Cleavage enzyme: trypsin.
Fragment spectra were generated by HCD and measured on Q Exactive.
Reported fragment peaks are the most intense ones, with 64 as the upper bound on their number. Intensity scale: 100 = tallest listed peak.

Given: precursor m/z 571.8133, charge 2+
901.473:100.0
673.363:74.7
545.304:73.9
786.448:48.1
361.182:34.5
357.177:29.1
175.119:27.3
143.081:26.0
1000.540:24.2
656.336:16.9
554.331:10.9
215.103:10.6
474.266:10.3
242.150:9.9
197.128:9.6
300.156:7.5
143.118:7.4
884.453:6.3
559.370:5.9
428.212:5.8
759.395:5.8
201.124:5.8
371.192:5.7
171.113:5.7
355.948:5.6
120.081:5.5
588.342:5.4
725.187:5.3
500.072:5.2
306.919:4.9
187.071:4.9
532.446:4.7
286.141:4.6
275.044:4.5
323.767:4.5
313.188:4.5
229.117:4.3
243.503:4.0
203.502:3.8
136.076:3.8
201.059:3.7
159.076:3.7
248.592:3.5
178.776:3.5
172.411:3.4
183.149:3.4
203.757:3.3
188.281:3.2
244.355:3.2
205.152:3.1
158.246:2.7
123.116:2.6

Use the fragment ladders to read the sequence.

In neutral form, the 2+ precursor at m/z 571.8133 has a mass of 1141.612 Da.

Starting from water plus a proton (19.018), the y series reads from the C-terminus:
y1 175.119: +156.101 = R
y ion 361.182: +186.063 = possibly W, or A + D, or E + G
y ion 474.266: +113.084 = L/I
y ion 545.304: +71.038 = A
y ion 673.363: +128.059 = Q
y ion 786.448: +113.085 = L/I
y ion 901.473: +115.025 = D
y ion 1000.540: +99.067 = V
From the last y ion to the whole peptide (MH+): 142.08 = maybe A + A

b series, read from the N-terminus, starting from a proton (1.007):
b2 143.081: +142.074 = maybe A + A
b3 242.150: +99.069 = V
b4 357.177: +115.027 = D

The steps fix <gap 142.074>VDLQAL<gap 186.063>R, where a mass stands for residues that they leave open. Read L as L or I.

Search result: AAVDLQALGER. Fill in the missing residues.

- AA: calculated 142.074, observed 142.074
- GE: calculated 186.064, observed 186.063
The whole peptide comes to 1141.609 Da, against 1141.612 measured.

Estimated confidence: firm, 99%
Matched peaks: 143.081 = b2, 143.118 = int. AV-CO, 159.076 = int. GE-CO, 171.113 = int. AV, 175.119 = y1, 187.071 = int. GE, 201.124 = int. DL-CO, 215.103 = int. VD, 229.117 = int. DL, 242.150 = b3, 286.141 = int. AVD, 300.156 = int. LGE, 313.188 = int. LQA, 357.177 = b4, 361.182 = y3, 371.192 = int. ALGE, 428.212 = int. DLQA, 474.266 = y4, 545.304 = y5, 656.336 = y6-NH3, 673.363 = y6, 786.448 = y7, 884.453 = y8-NH3, 901.473 = y8, 1000.540 = y9